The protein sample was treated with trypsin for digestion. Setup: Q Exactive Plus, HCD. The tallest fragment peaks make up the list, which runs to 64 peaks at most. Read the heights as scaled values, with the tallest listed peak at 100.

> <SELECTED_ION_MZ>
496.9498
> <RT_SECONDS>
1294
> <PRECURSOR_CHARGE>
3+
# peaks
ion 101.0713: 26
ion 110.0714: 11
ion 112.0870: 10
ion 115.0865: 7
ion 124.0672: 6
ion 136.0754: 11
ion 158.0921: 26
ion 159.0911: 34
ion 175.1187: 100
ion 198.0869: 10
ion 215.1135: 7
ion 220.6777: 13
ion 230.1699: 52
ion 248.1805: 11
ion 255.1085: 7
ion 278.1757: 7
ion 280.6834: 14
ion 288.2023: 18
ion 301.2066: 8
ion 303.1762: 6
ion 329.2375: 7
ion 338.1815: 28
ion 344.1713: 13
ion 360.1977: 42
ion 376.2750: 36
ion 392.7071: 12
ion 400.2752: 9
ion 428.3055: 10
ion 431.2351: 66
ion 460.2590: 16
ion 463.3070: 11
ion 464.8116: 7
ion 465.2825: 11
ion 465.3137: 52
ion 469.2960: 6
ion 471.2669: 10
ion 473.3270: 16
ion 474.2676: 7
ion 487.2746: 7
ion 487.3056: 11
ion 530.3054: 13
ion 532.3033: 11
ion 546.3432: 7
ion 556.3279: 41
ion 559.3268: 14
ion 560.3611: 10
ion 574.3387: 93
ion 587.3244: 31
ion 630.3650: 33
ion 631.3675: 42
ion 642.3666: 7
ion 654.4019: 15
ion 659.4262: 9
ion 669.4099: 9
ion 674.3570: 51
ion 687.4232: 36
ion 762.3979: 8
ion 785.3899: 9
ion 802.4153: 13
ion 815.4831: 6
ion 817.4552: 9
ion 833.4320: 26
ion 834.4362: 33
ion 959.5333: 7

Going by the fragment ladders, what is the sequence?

Converting the precursor at m/z 496.9498 (3+) to neutral mass gives 1487.828 Da.

y ions read from the C-terminal end; the starting point is water plus a proton (19.018):
y1 175.1187: +156.1009 = R
y(n) 303.1762: +128.0575 = maybe Q, or A + G; order not shown
y(n) 360.1977: +57.0215 = G
y(n) 431.2351: +71.0374 = A
y(n) 530.3054: +99.0703 = V
y(n) 587.3244: +57.0190 = G
y(n) 674.3570: +87.0326 = S
y(n) 802.4153: +128.0583 = Q
Gap from the last y ion to MH+: 686.42 = an open gap

b ions: N-terminus first, starting mass one proton (1.007):
b1 301.2066: +300.1993 = A with the terminal +229.16
b2 400.2752: +99.0686 = V
b3 487.3056: +87.0304 = S
b4 574.3387: +87.0331 = S
b5 687.4232: +113.0845 = L/I
b6 815.4831: +128.0599 = Q
b8 959.5333: +144.0502 = maybe G + S; order not shown

These steps get as far as [TMT6plex]-AVSSLQSGVAG{128.0575}R, leaving the gaps open. Mass does not tell L from I, so L stands for either.

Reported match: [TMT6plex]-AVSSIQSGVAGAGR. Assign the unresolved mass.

AG weighs 128.059, for the gap of 128.0575.
Its calculated mass is 1487.826 Da, and the precursor gives 1487.828.

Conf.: 99%
Peak labels: y1 at 175.1187, y3 at 303.1762, y4 at 360.1977, y5 at 431.2351, y6 at 530.3054, y7 at 587.3244, y8 at 674.3570, y9 at 802.4153, b1 at 301.2066, b2 at 400.2752, b3 at 487.3056, b4 at 574.3387, b5 at 687.4232, b6 at 815.4831, b8 at 959.5333, y1-NH3 at 158.0921, y2-NH3 at 215.1135, y9-NH3 at 785.3899, y9-H2O++ at 392.7071, b3-H2O at 469.2960, b4-H2O at 556.3279, b5-H2O at 669.4099, a4 at 546.3432, a5 at 659.4262, immonium Q at 101.0713, immonium R-NH3 at 112.0870, whole tag at 230.1699